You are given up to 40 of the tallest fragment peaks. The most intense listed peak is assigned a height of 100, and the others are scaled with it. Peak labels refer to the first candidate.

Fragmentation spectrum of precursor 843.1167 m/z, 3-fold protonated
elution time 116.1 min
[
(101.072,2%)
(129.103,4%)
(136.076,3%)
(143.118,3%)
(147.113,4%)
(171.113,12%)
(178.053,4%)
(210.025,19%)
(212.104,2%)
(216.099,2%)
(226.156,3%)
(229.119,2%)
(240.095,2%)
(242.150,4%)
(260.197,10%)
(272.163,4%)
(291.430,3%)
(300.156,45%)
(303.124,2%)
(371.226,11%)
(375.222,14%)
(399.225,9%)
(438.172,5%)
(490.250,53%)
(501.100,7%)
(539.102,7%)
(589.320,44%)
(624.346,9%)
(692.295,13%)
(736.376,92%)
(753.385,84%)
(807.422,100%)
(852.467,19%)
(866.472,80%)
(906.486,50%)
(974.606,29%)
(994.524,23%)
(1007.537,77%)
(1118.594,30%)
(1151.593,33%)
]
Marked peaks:
| m/z | ion |
|---|---|
| 101.072 | Imm-Q |
| 129.103 | y_1-H2O |
| 143.118 | a_2 |
| 147.113 | y_1 |
| 171.113 | b_2 |
| 226.156 | PK internal |
| 229.119 | EV internal |
| 242.150 | QL internal |
| 260.197 | y_2 |
| 272.163 | a_3 |
| 300.156 | b_3 |
| 371.226 | a_4 |
| 375.222 | y_3 |
| 399.225 | b_4 |
| 490.250 | y_4 |
| 589.320 | y_5 |
| 624.346 | b_12-NH3(2+) |
| 736.376 | y_6 |
| 807.422 | y_7 |
| 852.467 | b_8 |
| 906.486 | y_8 |
| 1007.537 | y_9 |
| 1118.594 | y_10-NH3 |
| 1151.593 | b_11 |
Matches:
1) VAEVPKDLNGQLQQTVAFVN(deam)DLK (almost certain)
Chemical formula: C112H183N29O37
Calculated monoisotopic mass: 2526.3330 Da
Precursor error: -1.9 ppm
Share of listed intensity explained: 69%
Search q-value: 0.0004
Protein's organism: Chlamydomonas reinhardtii
Measured neutral mass: 2526.328 Da

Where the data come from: The sample is from Chlamydomonas reinhardtii. The digesting enzyme was trypsin. Measurements were performed with Q Exactive HF as the instrument.